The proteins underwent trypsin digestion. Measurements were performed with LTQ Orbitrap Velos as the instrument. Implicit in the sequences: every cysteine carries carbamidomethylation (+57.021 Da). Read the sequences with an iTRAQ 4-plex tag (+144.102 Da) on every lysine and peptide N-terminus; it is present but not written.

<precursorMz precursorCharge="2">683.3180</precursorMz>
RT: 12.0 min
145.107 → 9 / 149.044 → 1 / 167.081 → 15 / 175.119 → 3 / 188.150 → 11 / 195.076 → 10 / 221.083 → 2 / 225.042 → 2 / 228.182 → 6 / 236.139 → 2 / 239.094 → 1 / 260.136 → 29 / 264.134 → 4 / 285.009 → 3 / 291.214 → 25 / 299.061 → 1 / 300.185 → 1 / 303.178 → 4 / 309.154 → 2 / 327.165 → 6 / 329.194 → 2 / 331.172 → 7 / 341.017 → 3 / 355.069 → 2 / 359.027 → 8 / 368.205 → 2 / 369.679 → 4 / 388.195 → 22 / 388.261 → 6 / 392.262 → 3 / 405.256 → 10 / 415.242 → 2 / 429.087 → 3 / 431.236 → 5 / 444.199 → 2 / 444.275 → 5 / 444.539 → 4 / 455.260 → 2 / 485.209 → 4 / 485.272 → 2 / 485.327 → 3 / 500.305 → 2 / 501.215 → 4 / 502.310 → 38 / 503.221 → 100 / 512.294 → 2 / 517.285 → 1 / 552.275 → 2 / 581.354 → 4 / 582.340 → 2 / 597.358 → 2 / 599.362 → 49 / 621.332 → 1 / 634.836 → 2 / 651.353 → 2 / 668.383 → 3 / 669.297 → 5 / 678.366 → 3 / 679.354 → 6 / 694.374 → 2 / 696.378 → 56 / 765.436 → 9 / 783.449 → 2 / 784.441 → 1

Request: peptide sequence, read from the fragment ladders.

The 2+ precursor at m/z 683.3180 corresponds to a neutral mass of 1364.621 Da.

Stepping through the y ions from the C-terminus, beginning from water plus a proton (19.018):
y1 291.214: +272.196 = K(+144.10)
y2 405.256: +114.042 = N
y3 502.310: +97.054 = P
y4 599.362: +97.052 = P
From the final y ion to the whole peptide (MH+): 766.27 = a gap of unknown composition

b series (read from the N-terminus; start 1.007, a proton):
b1 260.136: +259.129 = D with the terminal +144.10
b2 331.172: +71.036 = A
b3 388.195: +57.023 = G
b4 503.221: +115.026 = D

From b 503.221, y 599.362 and the neutral mass: 264.05 = a gap of unknown composition

Sequence with mass gaps: DAGD[264.05 Da]PPNK.

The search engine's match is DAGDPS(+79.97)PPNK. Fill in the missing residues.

The gap of 264.05 is PS(+79.97), calculated 264.051.
Its calculated mass is 1364.622 Da, and the precursor gives 1364.621.

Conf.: 99%
Annotation:
ion	m/z
y1	291.214
y2	405.256
y3	502.310
y4	599.362
b1	260.136
b2	331.172
b3	388.195
b4	503.221
y4-H2O	581.354
y4-NH3	582.340
y5-H3PO4	668.383
y6-H3PO4	765.436
b4-H2O	485.209
b6-H3PO4	669.297
a2	303.178
int. PPN	309.154